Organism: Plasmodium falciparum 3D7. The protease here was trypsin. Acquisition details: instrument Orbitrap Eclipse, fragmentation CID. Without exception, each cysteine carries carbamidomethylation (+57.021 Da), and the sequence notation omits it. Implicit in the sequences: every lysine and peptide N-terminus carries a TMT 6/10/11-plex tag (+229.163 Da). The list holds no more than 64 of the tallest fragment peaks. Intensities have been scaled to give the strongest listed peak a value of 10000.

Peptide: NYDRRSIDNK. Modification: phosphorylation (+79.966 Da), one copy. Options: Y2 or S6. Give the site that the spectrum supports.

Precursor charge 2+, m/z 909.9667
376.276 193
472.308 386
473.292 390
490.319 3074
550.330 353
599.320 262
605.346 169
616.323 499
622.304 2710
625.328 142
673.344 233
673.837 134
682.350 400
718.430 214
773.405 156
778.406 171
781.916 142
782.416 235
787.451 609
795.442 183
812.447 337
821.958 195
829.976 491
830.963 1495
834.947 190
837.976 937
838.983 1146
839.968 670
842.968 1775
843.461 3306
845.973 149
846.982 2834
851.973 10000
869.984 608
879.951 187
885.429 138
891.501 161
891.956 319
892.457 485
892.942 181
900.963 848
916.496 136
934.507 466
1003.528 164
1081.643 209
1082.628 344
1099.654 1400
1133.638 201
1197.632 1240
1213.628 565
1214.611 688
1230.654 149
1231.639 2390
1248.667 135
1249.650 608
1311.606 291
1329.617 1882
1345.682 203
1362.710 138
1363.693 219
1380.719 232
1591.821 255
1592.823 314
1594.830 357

S6 is the modified position, so the peptide reads NYDRRS[Phospho]IDNK. Ion evidence (b(3) at 622.304, b(5) at 934.507 and y(7) at 1197.632) fits S6, not Y2.

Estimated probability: 0.99
What each peak is:
- y(1), 376.276
- y(2)-18, 472.308
- y(2)-17, 473.292
- y(2), 490.319
- y(7)-98^2, 550.330
- y(7)^2, 599.320
- y(3), 605.346
- b(8)-98^2, 616.323
- b(3), 622.304
- b(9)-98^2, 673.344
- y(4), 718.430
- b(4), 778.406
- y(5)-98, 787.451
- y(5), 885.429
- parent-18^2, 900.963
- b(5)-18, 916.496
- b(5), 934.507
- b(6)-98, 1003.528
- y(7)-98, 1099.654
- y(7), 1197.632
- b(8)-98, 1231.639
- b(8)-18, 1311.606
- b(8), 1329.617
- b(9)-98, 1345.682